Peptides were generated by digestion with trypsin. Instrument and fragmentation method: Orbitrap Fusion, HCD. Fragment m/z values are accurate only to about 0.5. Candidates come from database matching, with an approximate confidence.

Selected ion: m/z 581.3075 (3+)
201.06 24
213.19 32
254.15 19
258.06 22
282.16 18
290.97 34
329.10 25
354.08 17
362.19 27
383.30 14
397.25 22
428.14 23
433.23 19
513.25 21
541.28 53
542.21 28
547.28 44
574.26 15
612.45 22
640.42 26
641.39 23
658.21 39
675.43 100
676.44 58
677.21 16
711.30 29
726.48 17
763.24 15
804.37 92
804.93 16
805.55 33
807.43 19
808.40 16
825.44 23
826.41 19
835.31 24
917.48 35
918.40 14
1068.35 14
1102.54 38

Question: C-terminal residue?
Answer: Lysine, K.

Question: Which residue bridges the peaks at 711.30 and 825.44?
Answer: The difference is 114.14, which corresponds to asparagine (N), residue mass 114.04.

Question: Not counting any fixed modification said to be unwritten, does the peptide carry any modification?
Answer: No, there is none to report.

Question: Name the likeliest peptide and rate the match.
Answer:
1. VLGAEAVANLEQNAAGSK (99%)

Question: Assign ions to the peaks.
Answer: 213.19 b2 | 290.97 y3 | 362.19 y4 | 433.23 y5 | 513.25 a6 | 541.28 b6 | 547.28 y6 | 640.42 b7 | 675.43 y7 | 676.44 y7 iso1 | 711.30 b8 | 726.48 b15 2+ | 804.37 y8 | 807.43 b9-H2O | 825.44 b9 | 917.48 y9 | 918.40 y9 iso1 | 1102.54 y11

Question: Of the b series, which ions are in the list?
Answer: b2, b6, b7, b8, b9 and b15.

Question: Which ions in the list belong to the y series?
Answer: y3, y4, y5, y6, y7, y8, y9 and y11.

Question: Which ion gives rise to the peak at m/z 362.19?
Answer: The signal at m/z 362.19 corresponds to y4, namely the last 4 residues (AGSK), charge 1+.

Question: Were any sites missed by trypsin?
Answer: No.